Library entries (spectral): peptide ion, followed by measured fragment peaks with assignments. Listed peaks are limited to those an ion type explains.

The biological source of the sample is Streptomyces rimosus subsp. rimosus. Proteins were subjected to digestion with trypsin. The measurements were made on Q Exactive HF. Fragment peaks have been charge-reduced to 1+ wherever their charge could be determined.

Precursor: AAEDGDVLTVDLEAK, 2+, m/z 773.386
[115.087, 54%] "a2"
[129.103, 51%] "y1-18"
[130.087, 19%] "y1-17"
[143.082, 76%] "b2"
[147.113, 37%] "y1"
[218.151, 39%] "y2"
[272.125, 22%] "b3"
[288.084, 13%] "internal-DGD"
[387.151, 20%] "b4"
[417.126, 15%] "internal-EDGD"
[460.279, 25%] "y4"
[559.208, 13%] "b6"
[571.314, 14%] "y11-18(2+)"
[575.306, 38%] "y5"
[674.378, 32%] "y6"
[775.424, 81%] "y7"
[888.507, 100%] "y8"
[987.579, 34%] "y9"
[1159.629, 34%] "y11"
[1274.651, 35%] "y12"
Posterior probability: 99%

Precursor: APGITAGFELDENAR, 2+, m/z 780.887
[120.081, 8%] "imm F"
[141.103, 14%] "a2"
[155.082, 18%] "internal-PG"
[169.098, 14%] "b2"
[175.120, 16%] "y1"
[226.119, 33%] "b3"
[268.167, 15%] "internal-PGI"
[311.209, 38%] "a4"
[339.203, 8%] "b4"
[360.199, 5%] "y3"
[369.215, 6%] "internal-PGIT"
[422.244, 7%] "b5-18"
[440.253, 8%] "b5"
[489.242, 21%] "y4"
[604.271, 7%] "y5"
[717.355, 11%] "y6"
[846.397, 16%] "y7"
[993.461, 13%] "y8"
[1050.488, 60%] "y9"
[1121.526, 47%] "y10"
[1222.574, 100%] "y11"
[1335.657, 7%] "y12"
[1392.680, 26%] "y13"
[1489.733, 16%] "y14"
Posterior probability: 99%

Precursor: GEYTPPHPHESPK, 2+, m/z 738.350
[110.072, 5%] "imm H"
[129.103, 3%] "y1-18"
[136.076, 34%] "imm Y"
[147.113, 2%] "y1"
[159.077, 4%] "a2"
[187.072, 10%] "b2"
[226.156, 2%] "y2-18"
[235.119, 4%] "internal-PH"
[237.124, 7%] "internal-YT-28"
[244.166, 10%] "y2"
[247.109, 1%] "internal-YT-18"
[265.119, 10%] "internal-YT"
[322.140, 2%] "a3"
[331.198, 6%] "y3"
[332.171, 3%] "internal-PPH"
[350.136, 11%] "b3"
[364.162, 1%] "internal-PHE"
[433.173, 3%] "b4-18"
[451.185, 8%] "b4"
[460.241, 2%] "y4"
[566.289, 2%] "internal-PPHPH"
[597.302, 4%] "y5"
[676.344, 3%] "y6-18"
[685.304, 2%] "internal-PHPHES"
[694.355, 25%] "y6"
[754.358, 1%] "a7"
[764.346, 3%] "b7-18"
[782.355, 7%] "b7"
[813.403, 4%] "y7-18"
[831.412, 15%] "y7"
[928.465, 23%] "y8"
[1007.508, 9%] "y9-18"
[1025.519, 100%] "y9"
[1126.566, 10%] "y10"
[1232.528, 1%] "b11"
[1271.625, 2%] "y11-18"
Posterior probability: 99%